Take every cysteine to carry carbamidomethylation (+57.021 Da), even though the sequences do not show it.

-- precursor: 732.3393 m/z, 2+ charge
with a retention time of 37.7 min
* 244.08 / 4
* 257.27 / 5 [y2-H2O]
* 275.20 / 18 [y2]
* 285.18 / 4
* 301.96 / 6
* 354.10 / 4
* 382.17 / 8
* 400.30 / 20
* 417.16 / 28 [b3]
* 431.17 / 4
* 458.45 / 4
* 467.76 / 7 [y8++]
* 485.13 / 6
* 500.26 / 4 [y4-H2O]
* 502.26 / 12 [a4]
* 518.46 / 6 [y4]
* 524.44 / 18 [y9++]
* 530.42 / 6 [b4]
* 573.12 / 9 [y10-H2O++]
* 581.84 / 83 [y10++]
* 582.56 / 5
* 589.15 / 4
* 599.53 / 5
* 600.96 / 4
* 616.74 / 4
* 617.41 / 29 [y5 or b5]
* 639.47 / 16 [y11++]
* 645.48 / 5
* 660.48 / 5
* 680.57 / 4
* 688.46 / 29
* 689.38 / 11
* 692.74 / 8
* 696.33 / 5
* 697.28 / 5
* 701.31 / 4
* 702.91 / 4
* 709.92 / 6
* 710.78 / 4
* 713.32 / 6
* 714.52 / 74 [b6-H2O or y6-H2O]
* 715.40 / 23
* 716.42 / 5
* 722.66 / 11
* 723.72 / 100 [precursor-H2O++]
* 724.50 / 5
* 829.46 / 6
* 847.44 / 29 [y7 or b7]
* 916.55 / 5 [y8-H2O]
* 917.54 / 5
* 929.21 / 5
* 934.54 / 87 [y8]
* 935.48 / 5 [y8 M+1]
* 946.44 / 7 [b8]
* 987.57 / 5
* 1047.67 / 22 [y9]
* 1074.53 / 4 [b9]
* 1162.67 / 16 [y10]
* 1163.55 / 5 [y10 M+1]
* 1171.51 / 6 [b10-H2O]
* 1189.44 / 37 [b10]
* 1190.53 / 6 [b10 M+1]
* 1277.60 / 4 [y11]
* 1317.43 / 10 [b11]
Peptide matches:
1) WDDISDDVQDKK | secure
Mods: none | Formula: C62H94N16O25 | Calculated mass: 1462.6576 Da | Precursor error: +4.4 ppm | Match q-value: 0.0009 | Protein match: Lysophospholipase 1 (PLB1, P39105)

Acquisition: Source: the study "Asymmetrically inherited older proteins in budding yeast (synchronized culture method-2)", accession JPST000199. The sample comes from Saccharomyces cerevisiae. Recorded for this sample: run type: fraction series; material: mother cells; time: one synchronized cell cycle from virgin G1 cells; fraction: 1. Proteolysis was carried out with trypsin. Acquisition was done on LTQ Orbitrap. Fragment tolerance: 0.5 m/z.